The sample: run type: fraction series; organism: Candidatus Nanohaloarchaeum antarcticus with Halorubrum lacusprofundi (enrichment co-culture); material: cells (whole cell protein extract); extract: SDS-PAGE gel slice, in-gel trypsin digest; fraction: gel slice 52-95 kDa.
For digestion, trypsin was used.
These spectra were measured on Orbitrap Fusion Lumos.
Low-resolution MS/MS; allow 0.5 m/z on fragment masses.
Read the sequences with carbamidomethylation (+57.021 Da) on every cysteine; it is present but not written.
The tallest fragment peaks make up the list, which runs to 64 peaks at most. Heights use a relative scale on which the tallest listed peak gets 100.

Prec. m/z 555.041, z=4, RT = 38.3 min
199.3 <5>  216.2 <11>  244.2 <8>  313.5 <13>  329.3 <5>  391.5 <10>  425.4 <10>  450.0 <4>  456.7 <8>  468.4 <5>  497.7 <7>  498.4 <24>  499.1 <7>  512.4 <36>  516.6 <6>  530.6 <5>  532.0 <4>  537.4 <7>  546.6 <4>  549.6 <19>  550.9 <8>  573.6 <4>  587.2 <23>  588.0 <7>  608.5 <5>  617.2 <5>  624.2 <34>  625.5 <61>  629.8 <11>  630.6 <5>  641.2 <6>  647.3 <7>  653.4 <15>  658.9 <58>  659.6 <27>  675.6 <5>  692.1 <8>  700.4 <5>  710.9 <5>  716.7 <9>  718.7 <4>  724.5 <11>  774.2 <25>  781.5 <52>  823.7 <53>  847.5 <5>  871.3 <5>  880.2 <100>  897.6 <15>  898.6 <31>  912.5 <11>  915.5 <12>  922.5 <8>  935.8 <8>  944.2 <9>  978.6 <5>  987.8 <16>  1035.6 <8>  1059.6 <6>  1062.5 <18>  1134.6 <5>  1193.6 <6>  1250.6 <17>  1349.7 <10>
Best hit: SGVSQLVDRTDFMGVLSHLR (0.99)
Matched intensity: 61%
Backbone bonds with an ion: 14 of 19
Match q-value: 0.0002
Measured neutral mass: 2216.135 Da
Order not fixed by the main ion series: S1-G2, R9-D11, H18-R20
Marked peaks: y3 at 425.4, y4 at 512.4, y5 at 625.5, y5^2+ at 313.5, y6 at 724.5, y7 at 781.5, y7^2+ at 391.5, y8 at 912.5, y9 at 1059.6, y9^2+ at 530.6, y12^2+ at 716.7, y13^2+ at 774.2, y14^2+ at 823.7, y14^3+ at 549.6, y15^2+ at 880.2, y15^3+ at 587.2, y16^2+ at 944.2, y17^2+ at 987.8, y17^3+ at 658.9, y18^3+ at 692.1, b3 at 244.2, y17-18^2+ at 978.6, a3 at 216.2, b12^2+ or b7-18 at 653.4